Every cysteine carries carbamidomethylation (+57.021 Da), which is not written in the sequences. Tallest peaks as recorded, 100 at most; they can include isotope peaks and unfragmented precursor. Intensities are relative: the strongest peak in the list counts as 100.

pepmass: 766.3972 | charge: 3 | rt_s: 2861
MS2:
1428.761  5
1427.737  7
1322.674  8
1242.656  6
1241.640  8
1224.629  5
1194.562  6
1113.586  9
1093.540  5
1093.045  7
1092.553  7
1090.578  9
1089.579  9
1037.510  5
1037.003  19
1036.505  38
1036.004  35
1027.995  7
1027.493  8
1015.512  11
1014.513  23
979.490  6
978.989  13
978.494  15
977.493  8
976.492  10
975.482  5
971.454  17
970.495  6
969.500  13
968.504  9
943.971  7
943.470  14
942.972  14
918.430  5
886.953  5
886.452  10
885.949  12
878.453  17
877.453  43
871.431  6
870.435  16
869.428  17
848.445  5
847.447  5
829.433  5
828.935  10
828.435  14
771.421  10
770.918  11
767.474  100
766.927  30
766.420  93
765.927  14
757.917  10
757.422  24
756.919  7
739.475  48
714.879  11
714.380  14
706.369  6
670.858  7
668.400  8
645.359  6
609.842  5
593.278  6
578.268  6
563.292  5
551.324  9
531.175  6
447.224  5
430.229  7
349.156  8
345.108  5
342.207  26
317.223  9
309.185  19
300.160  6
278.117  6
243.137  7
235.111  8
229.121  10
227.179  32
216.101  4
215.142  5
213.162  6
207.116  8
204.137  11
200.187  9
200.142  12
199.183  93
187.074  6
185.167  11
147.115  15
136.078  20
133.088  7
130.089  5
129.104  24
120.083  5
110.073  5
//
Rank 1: ILDANDDLSVQVHPNDAYGLK, probability 0.99
Modifications: none
Precursor error: +15.8 ppm
Backbone bonds with an ion: 16 of 20
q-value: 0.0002
Protein: Mannose-6-phosphate isomerase (manA, A0A7Z8D3J7)
Protein's organism: Carnobacterium divergens
Precursor neutral mass: 2296.170 Da
Order not fixed by the main ion series: P14-D16, A17-Y18, G19-L20
Fragment matches: 110.073: Imm-H, 129.104: y1-H2O, 130.089: y1-NH3, 136.078: Imm-Y, 147.115: y1, 187.074: internal DA, 199.183: a2, 200.187: a2 isotope, 207.116: internal AY-CO, 227.179: b2, 229.121: internal LD, 235.111: internal AY, 300.160: internal LDA, 317.223: y3, 342.207: b3, 345.108: internal NDD, 430.229: y8-H2O^2, 551.324: y5, 670.858: y12^2, 714.380: y13^2, 714.879: y13^2 isotope, 770.918: y14^2, 771.421: y14^2 isotope, 828.435: y15^2, 828.935: y15^2 isotope, 829.433: y15^2 2nd isotope, 877.453: y8, 878.453: y8 isotope, 885.949: y16^2, 886.452: y16^2 isotope, 886.953: y16^2 2nd isotope, 942.972: y17^2, 943.470: y17^2 isotope, 943.971: y17^2 2nd isotope, 978.494: y18^2, 978.989: y18^2 isotope, 979.490: y18^2 2nd isotope, 1014.513: y9, 1015.512: y9 isotope, 1027.493: y19-NH3^2, 1027.995: y19-NH3^2 isotope, 1036.004: y19^2, 1036.505: y19^2 isotope, 1037.003: y19^2 2nd isotope, 1037.510: y19^2 3rd isotope, 1092.553: y20^2, 1113.586: y10, 1224.629: y11-NH3, 1241.640: y11, 1427.737: y13
Looks chimeric with: ELAKLEAVVMNEGK, 2+, precursor 765.92. Ions: 204.137: y2, 243.137: b2, 447.224: y4, 578.268: y5, 847.447: y8, 976.492: y9, 1089.579: y10

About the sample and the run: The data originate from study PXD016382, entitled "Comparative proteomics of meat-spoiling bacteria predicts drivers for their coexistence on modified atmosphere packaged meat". Digestion enzyme: trypsin. Recorded with HCD fragmentation (instrument: Q Exactive HF-X).